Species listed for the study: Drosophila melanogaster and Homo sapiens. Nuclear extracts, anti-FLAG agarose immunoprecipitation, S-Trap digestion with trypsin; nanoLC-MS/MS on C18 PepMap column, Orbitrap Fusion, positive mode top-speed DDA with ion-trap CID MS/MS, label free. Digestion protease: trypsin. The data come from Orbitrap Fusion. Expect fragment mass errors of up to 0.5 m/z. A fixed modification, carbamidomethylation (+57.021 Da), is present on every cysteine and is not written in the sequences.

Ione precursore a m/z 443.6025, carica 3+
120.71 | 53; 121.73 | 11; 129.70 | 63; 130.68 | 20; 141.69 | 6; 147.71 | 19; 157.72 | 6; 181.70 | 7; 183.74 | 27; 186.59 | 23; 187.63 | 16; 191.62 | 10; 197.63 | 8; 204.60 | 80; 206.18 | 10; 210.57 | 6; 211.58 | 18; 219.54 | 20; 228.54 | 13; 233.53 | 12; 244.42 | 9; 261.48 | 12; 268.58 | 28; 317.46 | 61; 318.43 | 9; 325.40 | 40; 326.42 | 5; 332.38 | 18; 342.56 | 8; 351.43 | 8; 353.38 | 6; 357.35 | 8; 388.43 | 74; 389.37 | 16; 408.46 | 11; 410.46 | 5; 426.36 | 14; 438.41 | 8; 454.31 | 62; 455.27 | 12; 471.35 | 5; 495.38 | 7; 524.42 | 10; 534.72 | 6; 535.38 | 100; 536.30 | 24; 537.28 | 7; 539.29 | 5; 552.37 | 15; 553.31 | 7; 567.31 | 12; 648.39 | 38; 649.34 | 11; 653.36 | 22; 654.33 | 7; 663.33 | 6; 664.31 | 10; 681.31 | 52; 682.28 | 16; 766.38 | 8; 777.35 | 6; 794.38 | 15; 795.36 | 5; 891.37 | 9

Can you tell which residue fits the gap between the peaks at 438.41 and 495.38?
The residue matching the gap of 56.97 is glycine (G), residue mass 57.02.

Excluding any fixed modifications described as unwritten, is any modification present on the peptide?
No.

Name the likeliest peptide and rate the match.
KVPLGGELFALGK (confidence 0.99)

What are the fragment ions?
* 317.46 = y3
* 388.43 = y4
* 535.38 = y5
* 648.39 = y6
* 891.37 = y9
* 438.41 = b4
* 495.38 = b5
* 552.37 = b6
* 681.31 = b7
* 794.38 = b8
* 471.35 = b9^2+
* 332.38 = b7-H2O^2+
* 410.46 = a4
* 536.30 = y5 isotope
* 649.34 = y6 isotope
* 682.28 = b7 isotope
* 795.36 = b8 isotope

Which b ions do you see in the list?
b4, b5, b6, b7, b8 and b9.

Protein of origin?
Integrator complex subunit 1 (IntS1, Q9W1C5, Drosophila melanogaster), residues 15 to 27.

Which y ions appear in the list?
y3, y4, y5, y6 and y9.

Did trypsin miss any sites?
The peptide has 1, after K1.